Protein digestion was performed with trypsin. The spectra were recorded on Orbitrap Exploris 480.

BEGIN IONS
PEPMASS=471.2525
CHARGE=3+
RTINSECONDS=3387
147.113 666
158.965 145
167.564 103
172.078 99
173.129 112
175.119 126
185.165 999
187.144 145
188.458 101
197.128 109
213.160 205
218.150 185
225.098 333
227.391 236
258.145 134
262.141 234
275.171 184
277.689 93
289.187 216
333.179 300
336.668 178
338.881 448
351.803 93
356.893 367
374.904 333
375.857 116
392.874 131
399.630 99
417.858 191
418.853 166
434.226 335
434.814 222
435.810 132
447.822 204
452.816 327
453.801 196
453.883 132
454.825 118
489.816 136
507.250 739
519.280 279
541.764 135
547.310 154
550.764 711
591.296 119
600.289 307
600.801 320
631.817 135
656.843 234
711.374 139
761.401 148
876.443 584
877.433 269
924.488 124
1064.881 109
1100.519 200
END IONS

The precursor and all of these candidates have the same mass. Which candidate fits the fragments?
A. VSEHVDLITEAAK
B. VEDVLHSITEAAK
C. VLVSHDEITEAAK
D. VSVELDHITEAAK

VLVSHDEITEAAK, listed as C. The counts of b and y ions that match are 5 for A, 5 for B, 12 for C and 5 for D.

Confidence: 99%
Fragment assignments: {"y1": 147.113, "a2": 185.165, "b2": 213.160, "y2": 218.150, "int. SH": 225.098, "y3": 289.187, "y9²⁺": 507.250, "y5": 519.280, "y10-H2O²⁺": 541.764, "y10²⁺": 550.764, "y11-H2O²⁺": 591.296, "y11²⁺": 600.289, "y12²⁺": 656.843, "y7": 761.401, "y8": 876.443, "y10": 1100.519}